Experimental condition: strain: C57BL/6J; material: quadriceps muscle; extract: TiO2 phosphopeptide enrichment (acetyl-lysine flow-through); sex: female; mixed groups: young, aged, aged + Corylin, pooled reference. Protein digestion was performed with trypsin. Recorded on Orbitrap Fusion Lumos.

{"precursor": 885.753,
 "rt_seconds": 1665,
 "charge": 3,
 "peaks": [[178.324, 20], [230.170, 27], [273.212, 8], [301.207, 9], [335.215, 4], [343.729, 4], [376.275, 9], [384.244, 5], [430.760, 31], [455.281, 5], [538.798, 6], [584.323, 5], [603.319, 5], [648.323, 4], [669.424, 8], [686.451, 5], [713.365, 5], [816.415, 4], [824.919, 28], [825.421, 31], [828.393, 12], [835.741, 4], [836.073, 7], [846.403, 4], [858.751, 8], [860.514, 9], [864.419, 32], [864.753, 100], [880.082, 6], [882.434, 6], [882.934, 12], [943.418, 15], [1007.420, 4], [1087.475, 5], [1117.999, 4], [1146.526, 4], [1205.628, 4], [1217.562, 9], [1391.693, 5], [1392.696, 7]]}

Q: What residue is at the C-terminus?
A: Lysine, K.

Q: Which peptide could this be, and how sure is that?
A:
  [TMT6plex]-AM[Oxidation]AEEDN[Deamidated]GSIGEETDSSPGRK[TMT6plex] (almost certain)

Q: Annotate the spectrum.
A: 230.170: cleaved tag; 273.212: a1; 301.207: b1; 335.215: y4-NH3++; 343.729: y4++; 376.275: y1; 384.244: b2-CH4SO; 430.760: y6++; 455.281: b3-CH4SO; 538.798: y8++; 584.323: b4-CH4SO; 603.319: y9++; 648.323: b4; 669.424: y4-NH3; 686.451: y4; 713.365: b5-CH4SO; 824.919: y14++; 825.421: y14++ 13C; 828.393: b6-CH4SO; 860.514: y6; 864.419: prec-CH4SO+++; 880.082: prec-NH3+++; 882.434: y15++; 943.418: b7-CH4SO; 1007.420: b7; 1087.475: b9-CH4SO; 1205.628: y9; 1391.693: y11; 1392.696: y11 13C

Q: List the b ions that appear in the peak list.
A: b1, b4 and b7.

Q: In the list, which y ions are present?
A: y1, y4, y6, y8, y9, y11, y14 and y15.

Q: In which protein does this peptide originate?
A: Stromal interaction molecule 1 (Stim1, P70302), residues 652 to 672.